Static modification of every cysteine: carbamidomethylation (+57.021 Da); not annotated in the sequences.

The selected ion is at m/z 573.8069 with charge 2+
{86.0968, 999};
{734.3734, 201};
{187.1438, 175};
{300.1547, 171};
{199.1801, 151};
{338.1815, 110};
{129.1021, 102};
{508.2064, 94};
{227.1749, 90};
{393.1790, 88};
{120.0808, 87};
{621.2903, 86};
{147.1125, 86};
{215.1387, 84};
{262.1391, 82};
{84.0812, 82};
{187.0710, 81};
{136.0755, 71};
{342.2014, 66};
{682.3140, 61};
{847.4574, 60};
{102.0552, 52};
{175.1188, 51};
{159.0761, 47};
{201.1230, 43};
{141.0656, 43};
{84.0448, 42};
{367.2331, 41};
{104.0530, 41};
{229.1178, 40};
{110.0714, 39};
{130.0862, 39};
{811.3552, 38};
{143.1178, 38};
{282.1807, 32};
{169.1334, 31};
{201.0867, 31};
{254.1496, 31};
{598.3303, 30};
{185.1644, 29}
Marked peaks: 147.1125 (y1); 262.1391 (y2); 393.1790 (y3); 508.2064 (y4); 621.2903 (y5); 734.3734 (y6); 847.4574 (y7); 187.0710 (b2); 300.1547 (b3); 129.1021 (y1-H2O); 130.0862 (y1-NH3); 159.0761 (a2); 199.1801 (LI-CO internal); 201.1230 (DL-CO internal); 227.1749 (LI internal); 229.1178 (DL internal); 342.2014 (DLI internal); 84.0812 (immonium K-NH3); 86.0968 (immonium L/I); 104.0530 (immonium M)
ID: ADLILIDMDK (0.99)
Formula: C50H87N11O17S
Matched intensity: 70%
Cleavages seen: 8 of 9
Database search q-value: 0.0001
Protein match: 5-methylthioadenosine/S-adenosylhomocysteine deaminase (mtaD, A3DEQ2)
Organism: Acetivibrio thermocellus
Neutral mass: 1145.599 Da

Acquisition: A cellulose-degrading, methane-producing microbial consortium (SEM1b) enriched from a biogas reactor was grown on spruce cellulose and sampled over its life cycle at eight time points in triplicate flasks. Metaproteomics, with metatranscriptomics and metabolomics, was used to estimate absolute protein and RNA levels and protein-to-RNA ratios per population over time. Sample conditions: organism: SEM1b microbial consortium (Ruminiclostridium thermocellum, Coprothermobacter proteolyticus, Methanothermobacter thermautotrophicus and others); material: cells from culture; medium: spruce cellulose medium; time: 18 h. Digestion of the proteins employed trypsin. The fragmentation method was HCD, and the measurements were made on Q Exactive.